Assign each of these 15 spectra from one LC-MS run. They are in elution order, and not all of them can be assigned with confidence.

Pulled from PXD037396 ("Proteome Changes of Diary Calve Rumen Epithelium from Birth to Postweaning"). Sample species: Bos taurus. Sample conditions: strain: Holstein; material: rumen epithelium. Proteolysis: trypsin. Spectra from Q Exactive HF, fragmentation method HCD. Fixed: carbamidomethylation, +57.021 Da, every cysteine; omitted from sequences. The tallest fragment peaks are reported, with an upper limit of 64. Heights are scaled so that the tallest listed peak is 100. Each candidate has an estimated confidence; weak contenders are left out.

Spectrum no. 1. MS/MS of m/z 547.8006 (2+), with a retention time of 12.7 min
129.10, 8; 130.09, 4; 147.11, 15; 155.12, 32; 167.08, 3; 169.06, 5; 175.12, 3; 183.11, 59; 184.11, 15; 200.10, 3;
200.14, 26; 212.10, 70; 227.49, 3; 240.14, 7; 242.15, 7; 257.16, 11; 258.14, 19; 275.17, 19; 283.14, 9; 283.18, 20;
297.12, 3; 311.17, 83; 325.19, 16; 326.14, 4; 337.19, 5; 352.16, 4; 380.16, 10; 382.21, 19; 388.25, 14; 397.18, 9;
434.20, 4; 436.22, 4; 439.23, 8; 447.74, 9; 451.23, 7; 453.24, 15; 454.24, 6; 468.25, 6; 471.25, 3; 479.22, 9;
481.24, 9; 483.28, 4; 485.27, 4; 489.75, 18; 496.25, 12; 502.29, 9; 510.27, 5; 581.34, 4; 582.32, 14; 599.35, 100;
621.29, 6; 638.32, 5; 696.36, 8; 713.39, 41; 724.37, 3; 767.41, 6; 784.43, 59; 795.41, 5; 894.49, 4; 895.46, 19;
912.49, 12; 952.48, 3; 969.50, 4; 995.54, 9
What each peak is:
* 147.11 = y(1) +K
* 275.17 = y(2) +Q
* 388.25 = y(3) +L
* 502.29 = y(4) +N
* 599.35 = y(5) +P
* 713.39 = y(6) +N
* 784.43 = y(7) +A
* 912.49 = y(8) +Q
* 969.50 = y(9) +G
* 183.11 = b(2) +[Delta:H(2)C(2)]-VG
* 311.17 = b(3) +Q
* 382.21 = b(4) +A
* 496.25 = b(5) +N
* 129.10 = y(1)-H2O
* 130.09 = y(1)-NH3
* 257.16 = y(2)-H2O
* 258.14 = y(2)-NH3
* 485.27 = y(4)-NH3
* 582.32 = y(5)-NH3
* 696.36 = y(6)-NH3
* 767.41 = y(7)-NH3
* 895.46 = y(8)-NH3
* 952.48 = y(9)-NH3
* 479.22 = b(5)-NH3
* 155.12 = a(2)
* 283.18 = a(3)
* 184.11 = internal-NP-CO
* 200.10 = internal-QA
* 212.10 = internal-NP
* 242.15 = internal-LQ
* 283.14 = internal-ANP
* 325.19 = internal-PNL
* 326.14 = internal-NPN
* 397.18 = internal-ANPN
* 439.23 = internal-NPNL
* 453.24 = internal-PNLQ
Putative peptide: [Delta:H(2)C(2)]-VGQANPNLQK, probability 90%
Modified residues: an acetaldehyde adduct on the N-terminus; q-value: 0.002

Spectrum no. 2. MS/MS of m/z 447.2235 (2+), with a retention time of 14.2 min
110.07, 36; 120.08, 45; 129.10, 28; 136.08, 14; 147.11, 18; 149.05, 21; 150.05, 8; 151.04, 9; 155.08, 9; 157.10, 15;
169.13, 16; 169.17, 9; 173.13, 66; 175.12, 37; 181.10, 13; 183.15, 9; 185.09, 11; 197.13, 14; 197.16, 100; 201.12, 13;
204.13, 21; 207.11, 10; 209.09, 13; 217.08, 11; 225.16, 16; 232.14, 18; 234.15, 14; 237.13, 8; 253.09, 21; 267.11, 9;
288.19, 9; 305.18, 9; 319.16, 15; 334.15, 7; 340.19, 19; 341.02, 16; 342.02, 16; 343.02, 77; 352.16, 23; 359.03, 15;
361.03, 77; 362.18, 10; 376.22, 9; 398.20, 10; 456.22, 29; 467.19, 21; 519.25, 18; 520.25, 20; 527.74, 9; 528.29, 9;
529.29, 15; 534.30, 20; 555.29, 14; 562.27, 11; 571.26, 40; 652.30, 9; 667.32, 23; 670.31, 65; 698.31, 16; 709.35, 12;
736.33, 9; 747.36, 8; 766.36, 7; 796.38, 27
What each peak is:
* 147.11 = y(1) +K
* 234.15 = y(2) +S
* 305.18 = y(3) +A
* 376.22 = y(4) +A
* 562.27 = y(6) +AD
* 709.35 = y(7) +F
* 796.38 = y(8) +S
* 185.09 = b(2) +PS
* 129.10 = y(1)-H2O
* 571.26 = b(6)-H2O
* 157.10 = a(2)
* 120.08 = immonium F
Putative peptide: PSFADAASK, probability 90%
Modified residues: none; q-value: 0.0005; Species: Bos taurus

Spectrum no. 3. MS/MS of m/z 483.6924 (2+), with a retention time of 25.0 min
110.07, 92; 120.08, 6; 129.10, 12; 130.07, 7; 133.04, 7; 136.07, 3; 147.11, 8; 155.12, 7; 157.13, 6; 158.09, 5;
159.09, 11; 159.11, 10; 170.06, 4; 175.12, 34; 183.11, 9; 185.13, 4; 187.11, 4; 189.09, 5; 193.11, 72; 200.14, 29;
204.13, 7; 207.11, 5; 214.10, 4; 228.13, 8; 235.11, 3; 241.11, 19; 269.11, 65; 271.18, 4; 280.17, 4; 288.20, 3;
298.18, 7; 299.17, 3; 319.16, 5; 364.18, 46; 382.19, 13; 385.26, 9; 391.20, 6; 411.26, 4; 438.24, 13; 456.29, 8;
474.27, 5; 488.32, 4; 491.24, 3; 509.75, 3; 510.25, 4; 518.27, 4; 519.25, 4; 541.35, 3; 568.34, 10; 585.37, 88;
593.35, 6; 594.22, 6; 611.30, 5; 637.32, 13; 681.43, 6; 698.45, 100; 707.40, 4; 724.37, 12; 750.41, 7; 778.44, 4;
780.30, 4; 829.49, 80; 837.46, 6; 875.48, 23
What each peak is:
* 147.11 = y(1) +K
* 204.13 = y(2) +G
* 319.16 = y(3) +D
* 594.22 = y(5) +CN[Deamidated]
* 780.30 = y(6) +W
* 129.10 = y(1)-H2O
* 187.11 = y(2)-NH3
* 133.04 = immonium C(cam)
* 159.09 = immonium W
Putative peptide: WWCN[Deamidated]DGK, probability 80%

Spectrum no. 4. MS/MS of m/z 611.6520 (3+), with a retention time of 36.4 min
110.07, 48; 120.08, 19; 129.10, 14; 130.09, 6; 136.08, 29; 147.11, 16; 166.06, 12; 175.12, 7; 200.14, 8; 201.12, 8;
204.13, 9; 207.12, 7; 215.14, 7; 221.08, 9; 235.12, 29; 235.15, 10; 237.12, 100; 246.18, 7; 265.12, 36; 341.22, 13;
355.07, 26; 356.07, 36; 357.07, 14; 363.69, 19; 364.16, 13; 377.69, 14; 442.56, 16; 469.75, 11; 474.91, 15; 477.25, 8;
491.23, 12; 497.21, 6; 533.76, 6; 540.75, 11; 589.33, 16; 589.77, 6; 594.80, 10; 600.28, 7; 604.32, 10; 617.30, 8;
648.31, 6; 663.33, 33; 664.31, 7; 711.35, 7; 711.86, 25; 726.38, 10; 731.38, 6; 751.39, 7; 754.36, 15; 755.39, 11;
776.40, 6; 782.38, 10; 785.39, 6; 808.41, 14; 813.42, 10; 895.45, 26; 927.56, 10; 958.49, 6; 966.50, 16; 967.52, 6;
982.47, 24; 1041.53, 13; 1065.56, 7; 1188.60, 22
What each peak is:
* 147.11 = y(1) +K
* 204.13 = y(2) +G
* 364.16 = y(3) +C
* 477.25 = y(4) +L
* 711.35 = y(6) +AY
* 782.38 = y(7) +A
* 966.50 = y(9) +AL
* 617.30 = b(6)
* 754.36 = b(7) +H
* 377.69 = b(7) 2+
* 469.75 = b(9) 2+ +IA
* 129.10 = y(1)-H2O
* 130.09 = y(1)-NH3
* 600.28 = b(6)-NH3
* 726.38 = b(14)-H2O 2+
* 110.07 = immonium H
* 136.08 = immonium Y
Putative peptide: KGVTACHIALAAYLCGK, probability 99%
Modified residues: only the fixed ones; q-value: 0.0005; Species: Bos taurus

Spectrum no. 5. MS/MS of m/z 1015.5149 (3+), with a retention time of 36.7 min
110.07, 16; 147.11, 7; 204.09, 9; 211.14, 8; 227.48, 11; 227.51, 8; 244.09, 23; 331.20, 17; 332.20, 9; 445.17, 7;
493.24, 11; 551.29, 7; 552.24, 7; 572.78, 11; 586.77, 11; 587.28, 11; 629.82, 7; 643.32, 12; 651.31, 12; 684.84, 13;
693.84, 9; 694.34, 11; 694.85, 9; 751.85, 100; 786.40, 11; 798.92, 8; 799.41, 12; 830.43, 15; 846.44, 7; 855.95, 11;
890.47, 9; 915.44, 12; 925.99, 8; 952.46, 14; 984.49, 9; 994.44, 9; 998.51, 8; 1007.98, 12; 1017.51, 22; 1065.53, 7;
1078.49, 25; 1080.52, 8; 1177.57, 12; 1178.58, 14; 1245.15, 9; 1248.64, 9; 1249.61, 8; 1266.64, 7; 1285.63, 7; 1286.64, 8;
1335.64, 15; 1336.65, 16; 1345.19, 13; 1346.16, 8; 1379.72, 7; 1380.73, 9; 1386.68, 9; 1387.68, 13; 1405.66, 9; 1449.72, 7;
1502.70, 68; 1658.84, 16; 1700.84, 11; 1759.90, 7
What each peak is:
* 147.11 = y(1) +K
* 493.24 = y(4) +SCV
* 786.40 = y(7) +GHV
* 915.44 = y(8) +E
* 1078.49 = y(9) +Y
* 1177.57 = y(10) +V
* 1335.64 = y(12) +SA
* 1658.84 = y(15) +PLL
* 1759.90 = y(16) +T
* 244.09 = b(3) +GAD
* 586.77 = b(11) 2+
* 1285.63 = b(12) +I
* 643.32 = b(12) 2+
* 1386.68 = b(13) +T
* 693.84 = b(13) 2+
* 798.92 = b(15) 2+ +PL
* 1065.53 = b(20) 2+
* 1449.72 = b(27) 2+
* 684.84 = b(13)-H2O 2+
* 846.44 = b(16)-H2O 2+
* 890.47 = b(17)-NH3 2+
* 925.99 = b(18)-NH3 2+
* 110.07 = immonium H
* 587.28 = b(11) 2+ isotope
* 694.34 = b(13) 2+ isotope
* 1178.58 = y(10) isotope
* 1286.64 = b(12) isotope
* 1336.65 = y(12) isotope
* 1387.68 = b(13) isotope
Putative peptide: GADINAP[Oxidation]DKHHITPLLSAVYEGHVSCVK, probability 35%

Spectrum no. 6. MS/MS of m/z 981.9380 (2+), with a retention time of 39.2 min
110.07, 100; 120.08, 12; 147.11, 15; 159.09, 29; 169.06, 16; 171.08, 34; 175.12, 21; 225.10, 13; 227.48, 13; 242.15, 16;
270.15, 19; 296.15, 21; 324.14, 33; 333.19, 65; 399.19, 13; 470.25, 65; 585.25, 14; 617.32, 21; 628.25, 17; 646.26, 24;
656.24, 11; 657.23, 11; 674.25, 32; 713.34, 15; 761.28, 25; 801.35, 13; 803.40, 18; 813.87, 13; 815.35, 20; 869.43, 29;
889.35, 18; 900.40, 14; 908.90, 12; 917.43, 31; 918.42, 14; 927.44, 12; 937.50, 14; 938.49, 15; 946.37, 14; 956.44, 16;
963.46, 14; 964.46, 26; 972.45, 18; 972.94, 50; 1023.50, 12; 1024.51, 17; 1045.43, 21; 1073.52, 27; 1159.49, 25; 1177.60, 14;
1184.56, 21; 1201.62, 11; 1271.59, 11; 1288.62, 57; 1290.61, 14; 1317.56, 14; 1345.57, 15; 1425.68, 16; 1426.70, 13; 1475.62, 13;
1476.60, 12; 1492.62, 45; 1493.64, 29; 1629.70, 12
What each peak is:
* 147.11 = y(1) +K
* 333.19 = y(2) +W
* 470.25 = y(3) +H
* 617.32 = y(4) +F
* 803.40 = y(5) +W
* 917.43 = y(6) +N
* 1073.52 = y(8) +GV
* 1288.62 = y(10) +SQ
* 1425.68 = y(11) +H
* 713.34 = y(11) 2+
* 813.87 = y(13) 2+ +NS
* 674.25 = b(6)
* 761.28 = b(7) +S
* 889.35 = b(8) +Q
* 946.37 = b(9) +G
* 1045.43 = b(10) +V
* 1159.49 = b(11) +N
* 1345.57 = b(12) +W
* 1492.62 = b(13) +F
* 1629.70 = b(14) +H
* 815.35 = b(14) 2+
* 900.40 = y(6)-NH3
* 1184.56 = y(9)-NH3
* 1271.59 = y(10)-NH3
* 656.24 = b(6)-H2O
* 657.23 = b(6)-NH3
* 1475.62 = b(13)-NH3
* 646.26 = a(6)
* 1317.56 = a(12)
* 972.45 = prec-H2O 2+
* 972.94 = prec-NH3 2+
* 225.10 = internal-SH
* 296.15 = internal-HW-CO
* 324.14 = internal-HW
* 110.07 = immonium H
* 120.08 = immonium F
* 159.09 = immonium W
Putative peptide: YGDNSHSQGVNWFHWK at M+1, probability 99%
Modified residues: none; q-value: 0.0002; Species: Bos taurus

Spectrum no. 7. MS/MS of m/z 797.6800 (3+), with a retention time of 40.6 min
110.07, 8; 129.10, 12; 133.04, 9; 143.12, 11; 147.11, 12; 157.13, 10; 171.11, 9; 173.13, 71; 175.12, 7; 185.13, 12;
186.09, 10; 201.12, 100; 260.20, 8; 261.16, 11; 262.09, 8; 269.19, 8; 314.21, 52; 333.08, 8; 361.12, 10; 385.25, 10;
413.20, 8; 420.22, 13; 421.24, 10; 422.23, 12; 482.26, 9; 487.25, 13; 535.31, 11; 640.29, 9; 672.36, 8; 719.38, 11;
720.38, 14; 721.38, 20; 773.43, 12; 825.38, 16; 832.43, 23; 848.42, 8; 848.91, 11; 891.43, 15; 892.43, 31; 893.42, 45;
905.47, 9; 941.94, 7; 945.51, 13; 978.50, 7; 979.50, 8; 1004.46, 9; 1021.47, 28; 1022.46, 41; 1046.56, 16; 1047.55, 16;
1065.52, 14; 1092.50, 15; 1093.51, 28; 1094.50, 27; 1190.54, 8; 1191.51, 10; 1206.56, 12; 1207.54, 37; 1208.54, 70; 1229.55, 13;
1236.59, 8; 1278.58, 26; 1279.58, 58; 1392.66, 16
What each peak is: -
Putative peptide: no reliable match

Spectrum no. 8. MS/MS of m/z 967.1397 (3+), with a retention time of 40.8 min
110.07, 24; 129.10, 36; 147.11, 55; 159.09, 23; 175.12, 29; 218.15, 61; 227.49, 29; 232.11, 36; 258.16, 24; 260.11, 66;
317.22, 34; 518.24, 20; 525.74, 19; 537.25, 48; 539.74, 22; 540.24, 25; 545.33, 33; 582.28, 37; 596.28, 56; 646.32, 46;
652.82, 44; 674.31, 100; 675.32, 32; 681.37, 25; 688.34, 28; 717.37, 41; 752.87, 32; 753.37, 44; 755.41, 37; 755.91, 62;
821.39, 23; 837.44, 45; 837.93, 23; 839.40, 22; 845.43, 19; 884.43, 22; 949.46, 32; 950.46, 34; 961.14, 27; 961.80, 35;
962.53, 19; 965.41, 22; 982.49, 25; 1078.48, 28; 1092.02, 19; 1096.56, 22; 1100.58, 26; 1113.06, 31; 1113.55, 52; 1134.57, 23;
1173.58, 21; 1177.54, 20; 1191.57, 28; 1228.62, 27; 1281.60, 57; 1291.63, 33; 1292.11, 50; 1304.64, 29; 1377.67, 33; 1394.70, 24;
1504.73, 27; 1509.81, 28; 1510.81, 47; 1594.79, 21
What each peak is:
* 147.11 = y(1) +K
* 218.15 = y(2) +A
* 317.22 = y(3) +V
* 545.33 = y(5) +LD
* 717.37 = y(7) +GD
* 845.43 = y(8) +Q
* 982.49 = y(9) +H
* 1096.56 = y(10) +N
* 1281.60 = y(12) +GQ
* 1394.70 = y(13) +I
* 1594.79 = y(15) +AE
* 1113.06 = y(20) 2+
* 537.25 = b(5)
* 674.31 = b(6) +H
* 1078.48 = b(9) +PCF
* 539.74 = b(9) 2+
* 1191.57 = b(10) +I
* 596.28 = b(10) 2+
* 1304.64 = b(11) +I
* 652.82 = b(11) 2+
* 688.34 = b(12) 2+ +A
* 1504.73 = b(13) +E
* 752.87 = b(13) 2+
* 1177.54 = b(21) 2+
* 1291.63 = b(23) 2+ +LD
* 129.10 = y(1)-H2O
* 1377.67 = y(13)-NH3
* 753.37 = b(7)-H2O
* 950.46 = b(17)-NH3 2+
* 258.16 = a(2)
* 646.32 = a(6)
* 961.14 = prec-NH3 3+
* 518.24 = internal-PCFI
* 110.07 = immonium H
* 159.09 = immonium W
* 540.24 = b(9) 2+ isotope
Putative peptide: WVGGHHPCFIIAEIGQNHQGDLDVAK at M+1, probability 99%
Modified residues: only the fixed ones; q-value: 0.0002; Species: Bos taurus

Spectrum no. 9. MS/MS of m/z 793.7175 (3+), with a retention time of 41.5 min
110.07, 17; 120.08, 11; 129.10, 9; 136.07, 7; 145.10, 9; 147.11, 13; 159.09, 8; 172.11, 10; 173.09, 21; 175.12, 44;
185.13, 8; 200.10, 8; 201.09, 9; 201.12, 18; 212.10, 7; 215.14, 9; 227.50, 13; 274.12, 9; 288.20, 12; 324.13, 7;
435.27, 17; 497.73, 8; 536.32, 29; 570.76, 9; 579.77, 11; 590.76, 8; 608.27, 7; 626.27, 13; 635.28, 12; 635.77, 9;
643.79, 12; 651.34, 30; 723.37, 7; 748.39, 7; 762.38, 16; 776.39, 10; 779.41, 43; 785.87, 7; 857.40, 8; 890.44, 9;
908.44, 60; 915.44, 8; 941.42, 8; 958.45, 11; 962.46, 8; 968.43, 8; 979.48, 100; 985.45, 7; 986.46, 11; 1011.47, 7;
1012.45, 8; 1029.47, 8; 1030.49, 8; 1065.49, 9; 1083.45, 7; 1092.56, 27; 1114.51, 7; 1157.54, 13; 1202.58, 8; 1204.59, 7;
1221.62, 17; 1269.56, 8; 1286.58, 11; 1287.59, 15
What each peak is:
* 175.12 = y(1) +R
* 288.20 = y(2) +L
* 435.27 = y(3) +F
* 536.32 = y(4) +T
* 651.34 = y(5) +D
* 779.41 = y(6) +Q
* 908.44 = y(7) +E
* 979.48 = y(8) +A
* 1092.56 = y(9) +L
* 1221.62 = y(10) +E
* 173.09 = b(2) +AT
* 1157.54 = b(11)
* 1286.58 = b(12) +E
* 643.79 = b(12) 2+
* 762.38 = y(6)-NH3
* 890.44 = y(7)-H2O
* 962.46 = y(8)-NH3
* 1204.59 = y(10)-NH3
* 212.10 = b(3)-H2O
* 1011.47 = b(10)-NH3
* 570.76 = b(11)-NH3 2+
* 1269.56 = b(12)-NH3
* 635.28 = b(12)-NH3 2+
* 145.10 = a(2)
* 185.13 = internal-LA
* 201.09 = internal-AQ[Deamidated]
* 324.13 = internal-GEH
* 110.07 = immonium H
* 120.08 = immonium F
* 1287.59 = b(12) isotope
Putative peptide: ATGRGEHFTAQ[Deamidated]ELAEQDTFLR at M+1, probability 90%
Modified residues: deamidation on Q11; Species: Bos taurus

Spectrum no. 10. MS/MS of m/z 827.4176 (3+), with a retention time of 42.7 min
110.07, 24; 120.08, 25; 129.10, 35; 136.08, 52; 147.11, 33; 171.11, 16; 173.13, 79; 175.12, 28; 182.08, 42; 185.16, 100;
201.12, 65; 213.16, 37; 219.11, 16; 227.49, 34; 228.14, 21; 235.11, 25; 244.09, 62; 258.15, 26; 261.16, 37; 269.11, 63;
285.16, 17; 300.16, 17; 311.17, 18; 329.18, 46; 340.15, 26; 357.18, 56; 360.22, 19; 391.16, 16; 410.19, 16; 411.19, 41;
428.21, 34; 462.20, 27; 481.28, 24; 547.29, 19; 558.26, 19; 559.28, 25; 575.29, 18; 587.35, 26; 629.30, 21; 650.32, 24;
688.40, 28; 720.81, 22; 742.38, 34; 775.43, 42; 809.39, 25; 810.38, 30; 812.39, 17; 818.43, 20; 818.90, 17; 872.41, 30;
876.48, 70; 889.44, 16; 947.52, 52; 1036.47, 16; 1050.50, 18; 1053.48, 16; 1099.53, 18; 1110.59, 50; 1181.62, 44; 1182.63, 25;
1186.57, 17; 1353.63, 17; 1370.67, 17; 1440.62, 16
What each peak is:
* 147.11 = y(1) +K
* 261.16 = y(2) +N
* 360.22 = y(3) +V
* 587.35 = y(6) +GGI
* 688.40 = y(7) +T
* 775.43 = y(8) +S
* 876.48 = y(9) +T
* 947.52 = y(10) +A
* 1110.59 = y(11) +Y
* 1181.62 = y(12) +A
* 201.12 = b(2) +TV
* 258.15 = b(3) +G
* 329.18 = b(4) +A
* 1186.57 = b(12)
* 1370.67 = b(14) +LA
* 129.10 = y(1)-H2O
* 547.29 = y(11)-NH3 2+
* 311.17 = b(4)-H2O
* 481.28 = b(6)-H2O
* 1353.63 = b(14)-NH3
* 173.13 = a(2)
* 228.14 = internal-VGA
* 285.16 = internal-GNL
* 300.16 = internal-ALD
* 136.08 = immonium Y
Putative peptide: TVGAVALDCQGNLAYATSTGGIVNK, probability 99%
Modified residues: only the fixed ones; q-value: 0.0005; Species: Bos taurus

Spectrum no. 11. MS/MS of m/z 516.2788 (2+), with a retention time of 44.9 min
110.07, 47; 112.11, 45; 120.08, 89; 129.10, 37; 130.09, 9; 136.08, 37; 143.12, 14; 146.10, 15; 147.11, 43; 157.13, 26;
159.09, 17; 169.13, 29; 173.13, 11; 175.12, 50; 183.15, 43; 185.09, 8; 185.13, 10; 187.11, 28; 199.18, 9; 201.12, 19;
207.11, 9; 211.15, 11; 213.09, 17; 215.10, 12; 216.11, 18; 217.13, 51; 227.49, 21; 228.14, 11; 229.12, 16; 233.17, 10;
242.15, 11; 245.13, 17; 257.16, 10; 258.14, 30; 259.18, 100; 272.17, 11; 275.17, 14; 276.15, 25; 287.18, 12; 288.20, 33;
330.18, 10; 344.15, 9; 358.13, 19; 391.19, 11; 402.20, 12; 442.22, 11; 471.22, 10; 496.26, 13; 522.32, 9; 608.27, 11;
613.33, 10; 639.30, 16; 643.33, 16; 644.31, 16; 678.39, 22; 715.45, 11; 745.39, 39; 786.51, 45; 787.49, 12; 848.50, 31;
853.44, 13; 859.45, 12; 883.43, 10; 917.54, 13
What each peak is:
* 147.11 = y(1) +K
* 275.17 = y(2) +Q
* 745.39 = y(6)
* 287.18 = b(2) +[Delta:H(2)C(2)]-FL
* 402.20 = b(3) +D
* 644.31 = b(5) +QN
* 129.10 = y(1)-H2O
* 130.09 = y(1)-NH3
* 257.16 = y(2)-H2O
* 258.14 = y(2)-NH3
* 613.33 = y(5)-NH3
* 146.10 = a(1)
* 259.18 = a(2)
* 358.13 = internal-DQN
* 471.22 = internal-LDQN
* 120.08 = immonium F
Putative peptide: [Delta:H(2)C(2)]-FLDQNLQK, probability 85%
Modified residues: an acetaldehyde adduct on the N-terminus; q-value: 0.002; Species: Bos taurus

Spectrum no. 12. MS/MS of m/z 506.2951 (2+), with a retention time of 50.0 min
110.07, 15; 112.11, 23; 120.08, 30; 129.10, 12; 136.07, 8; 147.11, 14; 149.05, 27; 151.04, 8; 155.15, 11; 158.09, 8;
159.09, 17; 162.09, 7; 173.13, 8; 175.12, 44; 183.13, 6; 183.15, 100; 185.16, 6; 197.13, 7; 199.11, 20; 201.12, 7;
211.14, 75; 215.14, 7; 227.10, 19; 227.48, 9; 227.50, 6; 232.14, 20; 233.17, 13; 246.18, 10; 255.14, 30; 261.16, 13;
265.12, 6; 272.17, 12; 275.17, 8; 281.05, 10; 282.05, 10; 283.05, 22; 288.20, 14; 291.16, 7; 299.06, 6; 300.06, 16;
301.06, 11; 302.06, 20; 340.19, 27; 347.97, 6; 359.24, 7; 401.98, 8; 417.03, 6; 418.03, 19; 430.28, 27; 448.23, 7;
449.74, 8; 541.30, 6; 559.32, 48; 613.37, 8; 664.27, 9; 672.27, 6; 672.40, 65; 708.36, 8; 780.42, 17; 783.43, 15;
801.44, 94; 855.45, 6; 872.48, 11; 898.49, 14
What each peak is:
* 175.12 = y(1) +R
* 288.20 = y(2) +L
* 359.24 = y(3) +A
* 430.28 = y(4) +A
* 559.32 = y(5) +E
* 672.40 = y(6) +L
* 801.44 = y(7) +E
* 872.48 = y(8) +A
* 211.14 = b(2) +[Delta:H(2)C(2)]-LA
* 340.19 = b(3) +E
* 158.09 = y(1)-NH3
* 541.30 = y(5)-H2O
* 783.43 = y(7)-H2O
* 855.45 = y(8)-NH3
* 112.11 = a(1)
* 183.15 = a(2)
Putative peptide: [Delta:H(2)C(2)]-LAELEAALR, probability 85%
Modified residues: an acetaldehyde adduct on the N-terminus; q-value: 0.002

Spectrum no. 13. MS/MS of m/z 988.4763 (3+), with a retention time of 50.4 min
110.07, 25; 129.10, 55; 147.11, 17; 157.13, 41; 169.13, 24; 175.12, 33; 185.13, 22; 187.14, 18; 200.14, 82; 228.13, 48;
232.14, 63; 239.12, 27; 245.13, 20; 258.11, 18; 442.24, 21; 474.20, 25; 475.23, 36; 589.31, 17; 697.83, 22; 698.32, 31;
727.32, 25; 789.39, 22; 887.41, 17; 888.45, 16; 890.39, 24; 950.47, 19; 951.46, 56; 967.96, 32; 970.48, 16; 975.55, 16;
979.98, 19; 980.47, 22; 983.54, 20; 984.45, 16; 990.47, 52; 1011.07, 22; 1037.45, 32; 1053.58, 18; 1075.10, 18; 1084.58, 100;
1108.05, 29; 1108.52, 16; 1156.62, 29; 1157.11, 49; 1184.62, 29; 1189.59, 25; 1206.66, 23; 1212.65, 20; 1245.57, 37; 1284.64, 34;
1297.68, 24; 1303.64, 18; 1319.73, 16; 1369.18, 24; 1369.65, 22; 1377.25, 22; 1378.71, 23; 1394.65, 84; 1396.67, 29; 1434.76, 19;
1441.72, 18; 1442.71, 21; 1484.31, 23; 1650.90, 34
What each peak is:
* 175.12 = y(1) +R
* 232.14 = y(2) +G
* 475.23 = y(4) +QN[Deamidated]
* 727.32 = y(6) +HD
* 1037.45 = y(8) +FY
* 1394.65 = y(11) +PFL
* 697.83 = y(11) 2+
* 228.13 = b(2) +NI
* 474.20 = b(4) +MD
* 887.41 = b(7) +LYH
* 1245.57 = b(10) +QTE
* 200.14 = a(2)
* 110.07 = immonium H
* 698.32 = y(11) 2+ isotope
Putative peptide: NIMDLYHQTEPVKPFLFYHDQN[Deamidated]GR, probability 90%
Modified residues: deamidation on N22; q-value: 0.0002; Species: Bos taurus

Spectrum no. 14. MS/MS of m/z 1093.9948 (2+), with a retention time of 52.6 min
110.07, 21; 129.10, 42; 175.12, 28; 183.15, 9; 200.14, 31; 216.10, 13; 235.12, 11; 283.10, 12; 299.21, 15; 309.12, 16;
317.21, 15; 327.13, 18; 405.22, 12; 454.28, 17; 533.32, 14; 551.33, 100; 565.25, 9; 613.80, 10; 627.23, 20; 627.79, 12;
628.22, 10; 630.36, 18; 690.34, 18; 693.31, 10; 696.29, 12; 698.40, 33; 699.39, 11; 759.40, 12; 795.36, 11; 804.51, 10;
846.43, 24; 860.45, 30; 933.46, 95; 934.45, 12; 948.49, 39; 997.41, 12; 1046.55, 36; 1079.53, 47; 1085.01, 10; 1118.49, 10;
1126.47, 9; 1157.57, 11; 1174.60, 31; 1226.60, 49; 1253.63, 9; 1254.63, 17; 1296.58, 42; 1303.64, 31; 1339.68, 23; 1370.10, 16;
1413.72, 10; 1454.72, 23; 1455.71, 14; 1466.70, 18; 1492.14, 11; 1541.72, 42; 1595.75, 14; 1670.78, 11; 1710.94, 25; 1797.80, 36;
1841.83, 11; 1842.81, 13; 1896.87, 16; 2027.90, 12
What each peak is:
* 317.21 = y(3) +GLK
* 454.28 = y(4) +H
* 551.33 = y(5) +P
* 698.40 = y(6) +F
* 948.49 = y(8) +SY
* 1079.53 = y(9) +M
* 1226.60 = y(10) +F
* 613.80 = y(10) 2+
* 1339.68 = y(11) +L
* 1454.72 = y(12) +D
* 1541.72 = y(13) +S
* 1670.78 = y(14) +E
* 1841.83 = y(16) +GN
* 129.10 = y(1)-H2O
* 299.21 = y(3)-H2O
* 327.13 = b(3)-H2O
* 627.23 = b(6)-H2O
* 628.22 = b(6)-NH3
* 110.07 = immonium H
Putative peptide: ESQGNESDLFMSYFPHGLK at M+1, probability 98%
Modified residues: none; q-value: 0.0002; Species: Bos taurus

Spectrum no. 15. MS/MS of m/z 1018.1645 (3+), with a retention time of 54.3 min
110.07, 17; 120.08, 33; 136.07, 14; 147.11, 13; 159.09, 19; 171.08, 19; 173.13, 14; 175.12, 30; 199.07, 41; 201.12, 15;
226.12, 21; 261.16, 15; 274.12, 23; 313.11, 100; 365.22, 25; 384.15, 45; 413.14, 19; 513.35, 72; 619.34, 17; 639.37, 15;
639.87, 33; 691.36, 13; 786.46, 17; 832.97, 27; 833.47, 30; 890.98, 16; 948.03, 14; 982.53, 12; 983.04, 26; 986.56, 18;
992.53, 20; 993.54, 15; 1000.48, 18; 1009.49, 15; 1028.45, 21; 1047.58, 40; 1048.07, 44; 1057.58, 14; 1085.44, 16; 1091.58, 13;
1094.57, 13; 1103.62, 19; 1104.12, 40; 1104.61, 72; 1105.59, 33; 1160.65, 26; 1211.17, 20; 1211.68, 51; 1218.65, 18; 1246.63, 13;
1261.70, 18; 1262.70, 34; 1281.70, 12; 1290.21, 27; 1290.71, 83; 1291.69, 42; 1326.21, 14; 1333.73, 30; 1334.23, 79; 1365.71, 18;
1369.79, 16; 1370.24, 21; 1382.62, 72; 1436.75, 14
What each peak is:
* 147.11 = y(1) +K
* 691.36 = y(7)
* 992.53 = y(10) +TTV
* 1091.58 = y(11) +V
* 1028.45 = b(9)
* 159.09 = y(3)-H2O 2+
* 110.07 = immonium H
* 136.07 = immonium Y
Putative peptide: HYPANACLTPICSLYGAAVTTVEGIGSTK at M+1, probability 60%; AGVSSGTNGAASASMLDGPSTSSTIRTRNAAR at M+1, probability 10%